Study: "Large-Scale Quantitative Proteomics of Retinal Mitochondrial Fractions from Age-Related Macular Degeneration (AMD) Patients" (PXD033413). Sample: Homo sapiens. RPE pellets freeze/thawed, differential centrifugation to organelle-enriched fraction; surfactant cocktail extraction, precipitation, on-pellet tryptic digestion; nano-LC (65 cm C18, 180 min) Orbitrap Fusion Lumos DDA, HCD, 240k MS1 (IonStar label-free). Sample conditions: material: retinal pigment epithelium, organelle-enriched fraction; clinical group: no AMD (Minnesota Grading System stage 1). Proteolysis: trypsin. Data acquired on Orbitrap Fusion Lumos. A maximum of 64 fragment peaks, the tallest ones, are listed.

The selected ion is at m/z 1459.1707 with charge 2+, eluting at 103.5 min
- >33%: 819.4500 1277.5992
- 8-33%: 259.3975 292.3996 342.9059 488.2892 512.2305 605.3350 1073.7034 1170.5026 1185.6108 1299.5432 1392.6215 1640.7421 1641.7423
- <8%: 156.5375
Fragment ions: {"488.2892": "y4", "819.4500": "y7", "1277.5992": "y11", "1392.6215": "y12", "512.2305": "b5", "1170.5026": "b11", "1299.5432": "b12", "1640.7421": "b15", "1641.7423": "b15 M+1"}
Best candidate: VGHMSSVELDDELLDPDMDPPHPFPK
Assignment confidence: probable
Modifications: none
Mass error: -1.4 ppm
Backbone bonds with an ion: 7 of 25
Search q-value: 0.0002
Protein match: H(+)/Cl(-) exchange transporter 7 (CLCN7, P51798)
Location: 56-81
Organism: Homo sapiens
Residues the ladder does not order: V1-S5, S6-D11, P16-D19, P20-H22, P23-K26